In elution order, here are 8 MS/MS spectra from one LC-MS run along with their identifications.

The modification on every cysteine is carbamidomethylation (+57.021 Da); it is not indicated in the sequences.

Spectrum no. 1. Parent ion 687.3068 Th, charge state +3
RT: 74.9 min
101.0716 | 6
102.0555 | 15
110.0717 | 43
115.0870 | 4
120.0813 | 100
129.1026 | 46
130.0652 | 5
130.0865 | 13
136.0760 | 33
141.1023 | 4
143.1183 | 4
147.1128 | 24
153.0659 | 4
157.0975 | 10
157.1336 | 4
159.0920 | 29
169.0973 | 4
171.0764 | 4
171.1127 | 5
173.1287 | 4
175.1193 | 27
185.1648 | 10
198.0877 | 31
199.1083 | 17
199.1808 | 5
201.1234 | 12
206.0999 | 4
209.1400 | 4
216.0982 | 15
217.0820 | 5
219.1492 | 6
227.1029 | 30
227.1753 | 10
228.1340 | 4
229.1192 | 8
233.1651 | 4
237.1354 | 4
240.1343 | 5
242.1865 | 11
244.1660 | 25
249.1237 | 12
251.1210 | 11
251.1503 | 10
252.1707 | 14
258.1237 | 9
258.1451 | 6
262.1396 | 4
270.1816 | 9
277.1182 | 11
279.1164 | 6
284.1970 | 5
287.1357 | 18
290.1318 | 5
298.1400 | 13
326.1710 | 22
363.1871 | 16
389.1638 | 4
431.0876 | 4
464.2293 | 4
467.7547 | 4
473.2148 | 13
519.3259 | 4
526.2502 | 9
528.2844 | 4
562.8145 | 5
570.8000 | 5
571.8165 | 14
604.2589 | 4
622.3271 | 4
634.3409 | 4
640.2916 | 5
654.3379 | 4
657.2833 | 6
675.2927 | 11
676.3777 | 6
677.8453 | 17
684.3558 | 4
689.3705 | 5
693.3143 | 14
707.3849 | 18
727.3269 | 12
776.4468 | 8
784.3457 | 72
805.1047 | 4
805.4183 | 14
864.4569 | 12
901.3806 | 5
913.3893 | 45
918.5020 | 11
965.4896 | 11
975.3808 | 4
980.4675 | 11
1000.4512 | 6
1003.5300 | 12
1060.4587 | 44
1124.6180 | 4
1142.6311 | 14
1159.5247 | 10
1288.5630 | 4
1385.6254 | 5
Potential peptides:
#1 GSAAWMAPEVFEGSNYSEK (confidence 99%)
Matched peaks: 102.0555 -> imm. E; 120.0813 -> imm. F; 129.1026 -> y1-H2O; 130.0865 -> y1-NH3; 136.0760 -> imm. Y; 141.1023 -> int(AP-CO); 147.1128 -> y1; 159.0920 -> imm. W; 169.0973 -> int(AP); 198.0877 -> b3-H2O; 199.1083 -> int(PE-CO); 201.1234 -> int(EV-CO); 216.0982 -> b3; 217.0820 -> int(SE); 227.1029 -> int(PE); 229.1192 -> int(EV); 249.1237 -> int(FE-CO); 258.1237 -> int(AW); 258.1451 -> y2-H2O; 277.1182 -> int(FE); 287.1357 -> b4; 298.1400 -> int(APE); 326.1710 -> int(PEV); 363.1871 -> y3; 389.1638 -> int(AWM); 473.2148 -> b5; 526.2502 -> y4; 604.2589 -> b6; 640.2916 -> y5; 657.2833 -> b7-H2O; 675.2927 -> b7; 693.3143 -> y12(2+); 727.3269 -> y6; 784.3457 -> y7; 901.3806 -> b9; 913.3893 -> y8; 1000.4512 -> b10; 1060.4587 -> y9; 1159.5247 -> y10; 1288.5630 -> y11; 1385.6254 -> y12

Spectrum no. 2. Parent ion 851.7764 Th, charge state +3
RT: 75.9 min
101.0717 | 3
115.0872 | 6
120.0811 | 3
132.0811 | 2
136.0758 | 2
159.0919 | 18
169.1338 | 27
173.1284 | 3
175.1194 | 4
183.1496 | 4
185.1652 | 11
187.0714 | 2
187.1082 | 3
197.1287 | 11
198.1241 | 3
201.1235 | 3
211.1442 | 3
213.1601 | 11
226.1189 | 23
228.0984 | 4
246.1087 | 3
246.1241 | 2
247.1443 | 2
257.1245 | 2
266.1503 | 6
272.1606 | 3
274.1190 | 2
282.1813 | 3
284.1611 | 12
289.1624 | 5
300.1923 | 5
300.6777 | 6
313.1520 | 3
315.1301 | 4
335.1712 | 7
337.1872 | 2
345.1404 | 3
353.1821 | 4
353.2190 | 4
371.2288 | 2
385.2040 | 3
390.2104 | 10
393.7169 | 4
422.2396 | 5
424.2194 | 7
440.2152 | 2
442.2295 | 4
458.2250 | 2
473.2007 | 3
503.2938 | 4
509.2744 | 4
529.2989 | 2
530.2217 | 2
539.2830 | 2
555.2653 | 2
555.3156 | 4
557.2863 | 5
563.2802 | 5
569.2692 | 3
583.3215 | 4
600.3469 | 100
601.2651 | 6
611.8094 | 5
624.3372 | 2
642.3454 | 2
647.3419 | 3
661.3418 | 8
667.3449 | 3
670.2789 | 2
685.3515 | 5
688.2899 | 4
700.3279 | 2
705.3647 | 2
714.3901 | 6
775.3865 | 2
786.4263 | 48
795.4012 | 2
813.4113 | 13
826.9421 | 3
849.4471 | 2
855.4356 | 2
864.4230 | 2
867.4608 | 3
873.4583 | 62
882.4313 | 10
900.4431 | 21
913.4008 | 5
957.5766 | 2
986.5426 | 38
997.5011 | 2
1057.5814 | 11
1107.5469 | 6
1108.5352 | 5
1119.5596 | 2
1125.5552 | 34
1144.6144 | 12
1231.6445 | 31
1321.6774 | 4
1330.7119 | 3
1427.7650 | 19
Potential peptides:
#1 IVSAGEQQSPQPVSSALSWPITGGR isolated at M+1 (confidence 90%)
Matched peaks: 101.0717 -> imm. Q; 159.0919 -> imm. W; 169.1338 -> int(PV-CO); 173.1284 -> int(LS-CO); 175.1194 -> y1; 183.1496 -> int(PI-CO); 185.1652 -> a2; 187.0714 -> int(GE); 187.1082 -> int(VS); 197.1287 -> int(PV); 198.1241 -> int(PQ-CO); 201.1235 -> int(LS); 211.1442 -> int(PI); 213.1601 -> b2; 226.1189 -> int(PQ); 228.0984 -> int(SSA-H2O); 246.1087 -> int(SSA); 246.1241 -> int(SW-CO); 257.1245 -> int(QQ); 266.1503 -> int(PVS-H2O); 272.1606 -> int(SAL); 274.1190 -> int(SW); 282.1813 -> b3-H2O; 284.1611 -> int(PVS); 289.1624 -> y3; 300.1923 -> b3; 300.6777 -> y6(2+); 313.1520 -> int(QSP); 315.1301 -> int(GEQ); 345.1404 -> int(SAGE); 353.2190 -> b4-H2O; 371.2288 -> b4; 385.2040 -> y7-NH3(2+); 390.2104 -> y4; 393.7169 -> y7(2+); 422.2396 -> int(PQPV); 442.2295 -> int(PVSSA); 473.2007 -> int(EQQS); 503.2938 -> y5; 509.2744 -> int(PQPVS); 529.2989 -> y10(2+); 539.2830 -> b6-H2O; 555.3156 -> int(PVSSAL); 583.3215 -> y6-NH3; 600.3469 -> y6; 667.3449 -> b7-H2O; 685.3515 -> b7; 714.3901 -> y14(2+); 786.4263 -> y7; 795.4012 -> b8-H2O; 813.4113 -> b8; 826.9421 -> y16(2+); 873.4583 -> y8; 882.4313 -> b9-H2O; 900.4431 -> b9; 986.5426 -> y9; 997.5011 -> b10; 1057.5814 -> y10; 1107.5469 -> b11-H2O; 1108.5352 -> b11-NH3; 1125.5552 -> b11; 1144.6144 -> y11; 1231.6445 -> y12; 1321.6774 -> b13; 1330.7119 -> y13; 1427.7650 -> y14

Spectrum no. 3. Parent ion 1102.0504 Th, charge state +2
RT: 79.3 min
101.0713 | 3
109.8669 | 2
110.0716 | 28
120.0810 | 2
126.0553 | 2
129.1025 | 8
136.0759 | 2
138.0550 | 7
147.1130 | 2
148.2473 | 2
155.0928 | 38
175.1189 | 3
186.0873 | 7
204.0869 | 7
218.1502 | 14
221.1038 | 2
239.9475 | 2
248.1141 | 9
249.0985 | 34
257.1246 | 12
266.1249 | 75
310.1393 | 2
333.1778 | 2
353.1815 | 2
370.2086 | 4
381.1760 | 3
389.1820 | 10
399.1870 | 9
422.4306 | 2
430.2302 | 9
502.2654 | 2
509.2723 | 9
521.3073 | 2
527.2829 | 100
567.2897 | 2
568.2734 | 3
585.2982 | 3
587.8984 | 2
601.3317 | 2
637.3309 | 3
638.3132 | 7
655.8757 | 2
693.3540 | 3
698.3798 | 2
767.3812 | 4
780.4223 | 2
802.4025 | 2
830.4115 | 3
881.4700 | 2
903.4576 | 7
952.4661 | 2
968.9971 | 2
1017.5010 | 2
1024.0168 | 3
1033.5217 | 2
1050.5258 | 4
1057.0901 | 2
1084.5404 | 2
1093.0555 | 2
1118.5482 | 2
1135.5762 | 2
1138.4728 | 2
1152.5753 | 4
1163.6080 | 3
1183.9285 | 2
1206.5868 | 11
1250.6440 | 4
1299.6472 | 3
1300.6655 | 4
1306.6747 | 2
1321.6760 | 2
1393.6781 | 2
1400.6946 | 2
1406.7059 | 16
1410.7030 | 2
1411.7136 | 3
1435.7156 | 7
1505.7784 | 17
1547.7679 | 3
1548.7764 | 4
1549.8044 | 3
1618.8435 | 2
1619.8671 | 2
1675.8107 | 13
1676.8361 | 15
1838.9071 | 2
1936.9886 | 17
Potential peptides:
#1 HQPYQLNASLFTFQPPDAK isolated at M+1 (confidence 90%)
Matched peaks: 101.0713 -> imm. Q; 110.0716 -> imm. H; 120.0810 -> imm. F; 129.1025 -> y1-H2O; 136.0759 -> imm. Y; 147.1130 -> y1; 186.0873 -> int(NA); 218.1502 -> y2; 248.1141 -> b2-H2O; 249.0985 -> b2-NH3; 266.1249 -> b2; 310.1393 -> int(PPD); 333.1778 -> y3; 381.1760 -> int(PPDA); 389.1820 -> int(QPY); 430.2302 -> y4; 502.2654 -> int(PYQL); 509.2723 -> y5-H2O; 527.2829 -> y5; 568.2734 -> b10-NH3(2+); 637.3309 -> y6-H2O; 638.3132 -> y6-NH3; 767.3812 -> b6; 802.4025 -> y7; 830.4115 -> y15-NH3(2+); 903.4576 -> y8; 952.4661 -> b8; 968.9971 -> y17(2+); 1024.0168 -> y18-H2O(2+); 1050.5258 -> y9; 1093.0555 -> prec-NH3(2+); 1152.5753 -> b10; 1163.6080 -> y10; 1250.6440 -> y11; 1299.6472 -> b11; 1321.6760 -> y12; 1400.6946 -> b12; 1435.7156 -> y13; 1547.7679 -> b13; 1548.7764 -> b13 13C; 1675.8107 -> b14; 1936.9886 -> y17

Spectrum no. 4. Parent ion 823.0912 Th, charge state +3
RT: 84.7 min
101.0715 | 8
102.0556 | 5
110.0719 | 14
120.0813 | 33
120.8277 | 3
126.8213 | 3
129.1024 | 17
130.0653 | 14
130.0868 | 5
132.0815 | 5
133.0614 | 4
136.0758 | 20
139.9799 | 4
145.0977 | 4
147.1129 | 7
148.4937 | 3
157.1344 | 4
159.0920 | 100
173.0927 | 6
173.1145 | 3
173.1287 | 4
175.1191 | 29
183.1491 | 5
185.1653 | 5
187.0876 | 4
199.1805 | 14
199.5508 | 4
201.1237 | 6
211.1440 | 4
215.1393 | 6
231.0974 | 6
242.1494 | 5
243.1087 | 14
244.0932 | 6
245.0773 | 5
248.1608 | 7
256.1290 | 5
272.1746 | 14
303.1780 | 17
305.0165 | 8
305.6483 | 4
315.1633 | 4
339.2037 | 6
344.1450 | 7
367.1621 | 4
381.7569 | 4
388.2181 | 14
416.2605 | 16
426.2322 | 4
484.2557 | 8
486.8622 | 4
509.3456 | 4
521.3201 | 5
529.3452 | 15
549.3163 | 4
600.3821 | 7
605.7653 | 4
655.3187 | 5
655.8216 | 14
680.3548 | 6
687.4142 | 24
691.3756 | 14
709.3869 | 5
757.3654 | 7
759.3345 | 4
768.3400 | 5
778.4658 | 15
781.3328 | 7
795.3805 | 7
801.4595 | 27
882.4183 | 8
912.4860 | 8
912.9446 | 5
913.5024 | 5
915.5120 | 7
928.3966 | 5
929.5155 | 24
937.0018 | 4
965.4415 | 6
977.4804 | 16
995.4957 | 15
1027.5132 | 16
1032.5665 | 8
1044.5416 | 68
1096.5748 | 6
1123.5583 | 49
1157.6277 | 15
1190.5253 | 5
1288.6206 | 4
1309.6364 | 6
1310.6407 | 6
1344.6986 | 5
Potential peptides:
#1 ILNAHMDSLQWIDQNSALLQR isolated at M+1 (confidence 90%)
Matched peaks: 101.0715 -> imm. Q; 110.0719 -> imm. H; 159.0920 -> imm. W; 173.1287 -> int(SL-CO); 175.1191 -> y1; 199.1805 -> a2; 201.1237 -> int(SL); 242.1494 -> int(LQ); 243.1087 -> int(QN); 244.0932 -> int(DQ); 303.1780 -> y2; 416.2605 -> y3; 521.3201 -> a5; 529.3452 -> y4; 549.3163 -> b5; 600.3821 -> y5; 655.3187 -> b11(2+); 655.8216 -> b11(2+) 13C; 680.3548 -> b6; 687.4142 -> y6; 795.3805 -> b7; 801.4595 -> y7; 882.4183 -> b8; 912.4860 -> y8-NH3; 929.5155 -> y8; 977.4804 -> b9-H2O; 995.4957 -> b9; 1027.5132 -> y9-NH3; 1044.5416 -> y9; 1123.5583 -> b10; 1157.6277 -> y10; 1309.6364 -> b11; 1310.6407 -> b11 13C

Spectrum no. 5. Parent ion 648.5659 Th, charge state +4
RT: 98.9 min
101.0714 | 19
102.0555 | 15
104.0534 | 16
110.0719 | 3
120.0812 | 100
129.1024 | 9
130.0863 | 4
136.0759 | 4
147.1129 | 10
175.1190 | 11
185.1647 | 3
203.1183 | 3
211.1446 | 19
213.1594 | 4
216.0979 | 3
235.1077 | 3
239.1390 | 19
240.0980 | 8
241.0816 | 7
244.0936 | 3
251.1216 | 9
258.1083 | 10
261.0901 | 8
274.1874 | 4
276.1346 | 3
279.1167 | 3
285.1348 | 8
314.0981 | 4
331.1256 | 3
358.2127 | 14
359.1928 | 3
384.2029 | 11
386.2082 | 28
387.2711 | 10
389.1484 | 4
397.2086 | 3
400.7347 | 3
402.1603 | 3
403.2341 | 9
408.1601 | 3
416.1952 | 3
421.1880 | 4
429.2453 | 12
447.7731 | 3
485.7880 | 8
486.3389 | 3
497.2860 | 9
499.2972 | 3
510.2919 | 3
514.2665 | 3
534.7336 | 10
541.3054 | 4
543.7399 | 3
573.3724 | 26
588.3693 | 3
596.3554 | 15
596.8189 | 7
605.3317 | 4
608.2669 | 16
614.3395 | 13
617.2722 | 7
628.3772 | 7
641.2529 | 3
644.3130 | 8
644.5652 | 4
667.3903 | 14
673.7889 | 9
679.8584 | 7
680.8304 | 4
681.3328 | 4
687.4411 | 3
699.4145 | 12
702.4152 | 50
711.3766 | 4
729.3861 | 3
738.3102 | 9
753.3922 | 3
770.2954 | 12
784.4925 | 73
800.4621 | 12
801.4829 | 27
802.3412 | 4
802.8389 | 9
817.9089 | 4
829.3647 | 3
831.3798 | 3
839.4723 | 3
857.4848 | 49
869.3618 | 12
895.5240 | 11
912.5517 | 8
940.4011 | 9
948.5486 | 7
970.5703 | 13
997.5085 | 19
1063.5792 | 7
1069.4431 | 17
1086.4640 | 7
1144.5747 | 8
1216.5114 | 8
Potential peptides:
#1 QEDEREVAEFMEQLGTALRPDK (confidence 99%)
Matched peaks: 101.0714 -> a1; 102.0555 -> imm. E; 104.0534 -> imm. M; 120.0812 -> imm. F; 129.1024 -> y1-H2O; 130.0863 -> y1-NH3; 147.1129 -> y1; 240.0980 -> b2-H2O; 241.0816 -> b2-NH3; 251.1216 -> int(FM-CO); 258.1083 -> b2; 261.0901 -> int(ME); 279.1167 -> int(FM); 359.1928 -> y3; 389.1484 -> int(MEQ); 400.7347 -> y7(2+); 408.1601 -> int(EFM); 429.2453 -> y8(2+); 485.7880 -> y9(2+); 497.2860 -> y4-H2O; 534.7336 -> b9-H2O(2+); 541.3054 -> y10-NH3(2+); 543.7399 -> b9(2+); 605.3317 -> y11-H2O(2+); 608.2669 -> b10-H2O(2+); 614.3395 -> y11(2+); 617.2722 -> b10(2+); 628.3772 -> y5; 641.2529 -> b5-NH3; 644.3130 -> prec-NH3(4+); 644.5652 -> prec-NH3(4+) 13C; 673.7889 -> b11-H2O(2+); 679.8584 -> y12(2+); 699.4145 -> y6; 738.3102 -> b12-H2O(2+); 753.3922 -> y13(2+); 770.2954 -> b6-NH3; 800.4621 -> y7; 802.3412 -> b13-H2O(2+); 817.9089 -> y14(2+); 839.4723 -> y8-H2O; 857.4848 -> y8; 869.3618 -> b7-NH3; 940.4011 -> b8-NH3; 970.5703 -> y9; 1069.4431 -> b9-NH3; 1086.4640 -> b9; 1216.5114 -> b10-NH3

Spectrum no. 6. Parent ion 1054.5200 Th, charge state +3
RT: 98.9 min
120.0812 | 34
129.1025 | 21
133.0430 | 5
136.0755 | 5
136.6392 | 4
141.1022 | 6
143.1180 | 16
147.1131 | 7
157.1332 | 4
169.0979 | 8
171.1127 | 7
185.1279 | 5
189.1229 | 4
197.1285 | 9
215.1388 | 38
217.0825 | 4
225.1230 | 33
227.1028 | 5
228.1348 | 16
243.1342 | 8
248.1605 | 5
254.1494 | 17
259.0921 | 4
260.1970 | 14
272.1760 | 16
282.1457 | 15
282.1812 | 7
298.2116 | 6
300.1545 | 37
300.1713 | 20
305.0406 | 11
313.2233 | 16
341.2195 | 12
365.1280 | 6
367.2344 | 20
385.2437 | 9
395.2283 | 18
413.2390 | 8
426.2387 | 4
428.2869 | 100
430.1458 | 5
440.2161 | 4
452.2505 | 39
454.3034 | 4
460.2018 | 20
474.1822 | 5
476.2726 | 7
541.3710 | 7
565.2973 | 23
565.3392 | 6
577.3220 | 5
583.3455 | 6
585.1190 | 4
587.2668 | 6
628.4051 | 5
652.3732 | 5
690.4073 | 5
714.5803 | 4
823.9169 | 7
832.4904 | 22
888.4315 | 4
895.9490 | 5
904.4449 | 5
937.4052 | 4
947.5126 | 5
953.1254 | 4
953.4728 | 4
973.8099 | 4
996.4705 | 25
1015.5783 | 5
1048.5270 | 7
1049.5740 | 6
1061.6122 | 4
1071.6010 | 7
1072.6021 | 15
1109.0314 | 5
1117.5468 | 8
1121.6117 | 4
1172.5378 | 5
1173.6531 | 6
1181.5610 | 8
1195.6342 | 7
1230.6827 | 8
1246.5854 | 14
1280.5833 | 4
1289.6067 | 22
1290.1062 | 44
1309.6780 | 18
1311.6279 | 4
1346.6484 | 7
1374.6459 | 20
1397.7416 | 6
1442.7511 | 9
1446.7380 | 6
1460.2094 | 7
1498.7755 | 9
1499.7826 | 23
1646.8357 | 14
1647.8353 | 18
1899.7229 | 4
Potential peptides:
#1 ELGLGLSEEQISEEEAHNFTDGFSLPALK isolated at M+1 (confidence 90%)
Matched peaks: 120.0812 -> imm. F; 129.1025 -> y1-H2O; 141.1022 -> int(PA-CO); 143.1180 -> int(LG-CO); 147.1131 -> y1; 157.1332 -> int(AL-CO); 169.0979 -> int(PA); 171.1127 -> int(LG); 185.1279 -> int(AL); 215.1388 -> a2; 217.0825 -> int(SE); 225.1230 -> b2-H2O; 228.1348 -> int(GLG); 243.1342 -> b2; 259.0921 -> int(EE); 260.1970 -> y2; 282.1457 -> b3-H2O; 282.1812 -> int(LPA); 300.1545 -> b3; 313.2233 -> y3-H2O; 341.2195 -> int(LGLG); 385.2437 -> a4; 395.2283 -> b4-H2O; 413.2390 -> b4; 428.2869 -> y4; 452.2505 -> b5-H2O; 474.1822 -> int(SEEQ); 541.3710 -> y5; 565.3392 -> b6-H2O; 583.3455 -> b6; 628.4051 -> y6; 652.3732 -> b7-H2O; 823.9169 -> y15(2+); 832.4904 -> y8; 888.4315 -> y16(2+); 947.5126 -> y9; 996.4705 -> y18(2+); 1181.5610 -> y21(2+); 1195.6342 -> y11; 1280.5833 -> y23-H2O(2+); 1289.6067 -> y23(2+); 1290.1062 -> y23(2+) 13C; 1309.6780 -> y12; 1374.6459 -> y25(2+); 1446.7380 -> y13

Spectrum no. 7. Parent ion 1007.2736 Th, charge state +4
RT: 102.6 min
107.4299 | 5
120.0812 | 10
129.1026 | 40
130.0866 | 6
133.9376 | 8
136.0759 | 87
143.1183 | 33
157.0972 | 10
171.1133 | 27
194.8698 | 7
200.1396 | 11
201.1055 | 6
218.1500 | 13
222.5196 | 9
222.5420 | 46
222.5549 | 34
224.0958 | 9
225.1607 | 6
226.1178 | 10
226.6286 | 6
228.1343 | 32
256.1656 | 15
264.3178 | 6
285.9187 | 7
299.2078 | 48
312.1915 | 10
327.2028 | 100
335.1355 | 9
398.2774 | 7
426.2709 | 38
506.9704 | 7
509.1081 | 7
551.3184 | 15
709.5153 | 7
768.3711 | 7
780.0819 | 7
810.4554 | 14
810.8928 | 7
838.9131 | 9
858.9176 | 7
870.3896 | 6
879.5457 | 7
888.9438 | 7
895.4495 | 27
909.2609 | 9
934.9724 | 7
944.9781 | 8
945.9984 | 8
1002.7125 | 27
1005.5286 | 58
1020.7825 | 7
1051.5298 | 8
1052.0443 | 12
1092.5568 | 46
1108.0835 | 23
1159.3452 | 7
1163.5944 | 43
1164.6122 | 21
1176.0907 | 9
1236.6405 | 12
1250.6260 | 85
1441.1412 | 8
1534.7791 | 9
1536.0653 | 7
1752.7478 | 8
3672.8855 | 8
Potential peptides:
#1 AVGVVPQDAVLFHNTIYYNLLYGNISASPEEVYAVAK isolated at M+1 (confidence 90%)
Matched peaks: 120.0812 -> imm. F; 129.1026 -> y1-H2O; 130.0866 -> y1-NH3; 136.0759 -> imm. Y; 143.1183 -> a2; 157.0972 -> int(VG); 171.1133 -> b2; 200.1396 -> a3; 218.1500 -> y2; 226.1178 -> int(PQ); 228.1343 -> b3; 256.1656 -> int(VGV); 299.2078 -> y3-H2O; 327.2028 -> b4; 335.1355 -> int(YGN); 398.2774 -> a5; 426.2709 -> b5; 551.3184 -> y5; 1005.5286 -> y9; 1051.5298 -> b19(2+); 1092.5568 -> y10; 1108.0835 -> b20(2+); 1163.5944 -> y11; 1250.6260 -> y12; 1534.7791 -> y15

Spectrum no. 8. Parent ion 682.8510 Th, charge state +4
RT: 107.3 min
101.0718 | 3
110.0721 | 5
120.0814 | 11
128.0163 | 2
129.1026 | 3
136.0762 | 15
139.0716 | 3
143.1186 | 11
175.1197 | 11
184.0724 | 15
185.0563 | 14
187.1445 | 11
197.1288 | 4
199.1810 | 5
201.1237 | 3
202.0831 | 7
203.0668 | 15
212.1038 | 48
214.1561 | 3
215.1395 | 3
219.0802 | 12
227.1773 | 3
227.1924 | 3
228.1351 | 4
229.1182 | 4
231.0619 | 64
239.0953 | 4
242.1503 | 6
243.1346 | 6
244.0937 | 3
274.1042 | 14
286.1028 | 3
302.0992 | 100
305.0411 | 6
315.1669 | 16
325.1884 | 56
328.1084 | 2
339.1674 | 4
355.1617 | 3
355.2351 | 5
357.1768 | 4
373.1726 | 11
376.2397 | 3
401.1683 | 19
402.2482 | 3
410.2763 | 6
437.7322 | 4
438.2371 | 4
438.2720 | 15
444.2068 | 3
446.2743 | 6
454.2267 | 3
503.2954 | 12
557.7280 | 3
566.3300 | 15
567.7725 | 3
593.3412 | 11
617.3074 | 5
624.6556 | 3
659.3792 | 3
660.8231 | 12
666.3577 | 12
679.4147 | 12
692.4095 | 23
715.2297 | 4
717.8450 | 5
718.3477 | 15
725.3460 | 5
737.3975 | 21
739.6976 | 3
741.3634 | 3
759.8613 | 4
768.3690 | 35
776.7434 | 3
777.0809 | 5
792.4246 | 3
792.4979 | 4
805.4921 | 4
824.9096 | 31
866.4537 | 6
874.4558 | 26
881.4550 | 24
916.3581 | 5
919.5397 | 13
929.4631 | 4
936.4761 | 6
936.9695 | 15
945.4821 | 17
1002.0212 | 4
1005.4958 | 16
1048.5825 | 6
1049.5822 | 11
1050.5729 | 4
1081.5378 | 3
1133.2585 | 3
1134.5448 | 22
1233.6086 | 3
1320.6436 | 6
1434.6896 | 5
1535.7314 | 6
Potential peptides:
#1 DDAVPNLIQLITNSVEMHAYTVQR isolated at M+1 (confidence 90%)
Matched peaks: 101.0718 -> imm. Q; 110.0721 -> imm. H; 136.0762 -> imm. Y; 175.1197 -> y1; 184.0724 -> int(NS-H2O); 187.1445 -> int(IT-CO); 197.1288 -> int(VP); 199.1810 -> int(LI-CO); 201.1237 -> int(TV); 202.0831 -> int(NS); 203.0668 -> a2; 212.1038 -> int(PN); 214.1561 -> int(IQ-CO); 215.1395 -> int(IT); 227.1773 -> int(LI); 228.1351 -> int(NL); 229.1182 -> int(VE); 231.0619 -> b2; 242.1503 -> int(IQ); 274.1042 -> a3; 302.0992 -> b3; 325.1884 -> int(PNL); 355.2351 -> int(LIQ); 373.1726 -> a4; 401.1683 -> b4; 402.2482 -> y3; 437.7322 -> y7(2+); 438.2371 -> y7(2+) 13C; 438.2720 -> int(PNLI); 503.2954 -> y4; 566.3300 -> int(PNLIQ); 567.7725 -> y9(2+); 617.3074 -> y10(2+); 660.8231 -> y11(2+); 666.3577 -> y5; 679.4147 -> int(PNLIQL); 717.8450 -> y12(2+); 718.3477 -> y12(2+) 13C; 725.3460 -> b7; 737.3975 -> y6; 759.8613 -> y13-NH3(2+); 768.3690 -> y13(2+); 824.9096 -> y14(2+); 874.4558 -> y7; 881.4550 -> y15(2+); 936.4761 -> y16-H2O(2+); 936.9695 -> y16-NH3(2+); 945.4821 -> y16(2+); 1002.0212 -> y17(2+); 1005.4958 -> y8; 1134.5448 -> y9; 1233.6086 -> y10; 1320.6436 -> y11; 1434.6896 -> y12; 1535.7314 -> y13

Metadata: Sampled organism(s): Homo sapiens. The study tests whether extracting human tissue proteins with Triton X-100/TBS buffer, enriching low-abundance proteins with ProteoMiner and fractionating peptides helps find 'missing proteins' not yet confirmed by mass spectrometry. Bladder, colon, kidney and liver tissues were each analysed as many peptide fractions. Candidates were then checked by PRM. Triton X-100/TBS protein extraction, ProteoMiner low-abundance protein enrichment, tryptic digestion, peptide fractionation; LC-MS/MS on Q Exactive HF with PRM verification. Recorded for this sample: material: kidney tissue; method: LC-MS/MS, Q Exactive HF. Cleaved with trypsin. The fragments were produced by HCD.